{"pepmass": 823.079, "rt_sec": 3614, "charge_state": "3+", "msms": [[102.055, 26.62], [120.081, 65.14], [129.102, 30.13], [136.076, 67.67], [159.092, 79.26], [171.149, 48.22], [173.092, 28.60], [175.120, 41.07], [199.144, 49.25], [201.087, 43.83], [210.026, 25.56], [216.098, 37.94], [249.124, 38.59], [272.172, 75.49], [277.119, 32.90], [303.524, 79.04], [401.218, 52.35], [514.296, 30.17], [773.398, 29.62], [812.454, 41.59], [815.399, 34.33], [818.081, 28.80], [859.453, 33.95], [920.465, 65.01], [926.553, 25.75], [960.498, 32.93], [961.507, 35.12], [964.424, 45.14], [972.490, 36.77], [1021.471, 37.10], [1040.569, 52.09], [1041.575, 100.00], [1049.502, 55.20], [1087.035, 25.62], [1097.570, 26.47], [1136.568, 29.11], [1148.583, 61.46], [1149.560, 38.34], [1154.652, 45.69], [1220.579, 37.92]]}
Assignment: RPDYIGAFWNVVNW(+31.99)EEVGKR, 35%
Observed mass: 2466.215 Da
Fragment ions: [(102.055, "E immonium"), (120.081, "F immonium"), (136.076, "Y immonium"), (159.092, "W immonium"), (175.120, "y(1)"), (773.398, "b(7)"), (920.465, "b(8)"), (1049.502, "y(8)"), (1148.583, "y(9)"), (1220.579, "b(10)")]

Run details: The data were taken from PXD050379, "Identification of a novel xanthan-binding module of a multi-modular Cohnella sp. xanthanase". This sample is of Cohnella sp. origin. Sample details: strain: 56 VKM B-36720; genome: JAZDQE000000000; material: culture supernatant (secretome); extract: in-gel tryptic digest. Digestion was done with trypsin. Peptides were fragmented with HCD and the spectra were recorded on Q Exactive HF.